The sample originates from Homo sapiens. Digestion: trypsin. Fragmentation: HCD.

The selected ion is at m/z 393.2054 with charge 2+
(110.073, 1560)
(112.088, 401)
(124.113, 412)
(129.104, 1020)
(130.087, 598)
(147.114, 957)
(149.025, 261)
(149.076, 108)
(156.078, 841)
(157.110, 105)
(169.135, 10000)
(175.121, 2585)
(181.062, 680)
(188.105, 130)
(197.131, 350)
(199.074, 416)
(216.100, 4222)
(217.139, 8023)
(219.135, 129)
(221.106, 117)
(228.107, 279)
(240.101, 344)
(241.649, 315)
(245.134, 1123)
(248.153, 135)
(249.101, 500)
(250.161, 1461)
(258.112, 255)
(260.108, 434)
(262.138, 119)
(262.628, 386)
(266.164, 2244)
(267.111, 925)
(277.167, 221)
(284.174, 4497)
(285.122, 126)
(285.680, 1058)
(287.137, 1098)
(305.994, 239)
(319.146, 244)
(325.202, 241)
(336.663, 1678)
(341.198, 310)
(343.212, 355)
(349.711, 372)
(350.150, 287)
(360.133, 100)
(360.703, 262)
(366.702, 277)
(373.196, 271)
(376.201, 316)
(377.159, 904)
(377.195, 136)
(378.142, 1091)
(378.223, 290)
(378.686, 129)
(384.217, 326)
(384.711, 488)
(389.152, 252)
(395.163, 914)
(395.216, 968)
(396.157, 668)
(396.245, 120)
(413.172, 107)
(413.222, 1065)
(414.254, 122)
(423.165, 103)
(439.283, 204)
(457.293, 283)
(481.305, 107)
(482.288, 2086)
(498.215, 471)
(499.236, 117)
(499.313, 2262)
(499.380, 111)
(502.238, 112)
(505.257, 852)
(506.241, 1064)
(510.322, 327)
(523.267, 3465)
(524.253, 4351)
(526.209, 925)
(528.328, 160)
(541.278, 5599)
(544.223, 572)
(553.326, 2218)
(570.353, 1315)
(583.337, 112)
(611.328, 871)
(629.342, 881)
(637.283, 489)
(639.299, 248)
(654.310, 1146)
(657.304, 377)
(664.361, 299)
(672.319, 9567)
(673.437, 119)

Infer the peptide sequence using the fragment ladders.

Neutral mass 784.396 Da (precursor m/z 393.2054, 2+).

y series (read from the C-terminus; start 19.018, water plus a proton):
y1 147.114: +128.096 = K
y2 284.174: +137.060 = H
y3 413.222: +129.048 = E
y4 541.278: +128.056 = Q
y5 672.319: +131.041 = M
From the last y ion to the intact peptide (MH+): 113.08 = L/I

b series (read from the N-terminus; start 1.007, a proton):
b2 245.134: +244.127 = possibly F + P, or L/I + M
b3 373.196: +128.062 = Q
b4 502.238: +129.042 = E
b5 639.299: +137.061 = H
Step from the last b ion to MH+ less water: 128.09 = K

Answer: the peptide is LMQEHK, with calculated mass 784.390 Da. Caveat: nothing in these steps tells L from I.

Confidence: 98%
Fragment ions:
mz,ion
672.319,y5
217.139,a2
541.278,y4
284.174,y2
524.253,y4-NH3
523.267,y4-H2O
266.164,y2-H2O
336.663,y5++
110.073,imm H
654.310,y5-H2O
245.134,b2
413.222,y3
129.104,y1-H2O
147.114,y1
267.111,int EH
526.209,int MQEH
130.087,y1-NH3
249.101,int EH-H2O
260.108,int MQ
262.628,y4-NH3++
240.101,int QE-H2O
373.196,b3
258.112,int QE
389.152,int MQE
639.299,b5
262.138,y4-H2O++
502.238,b4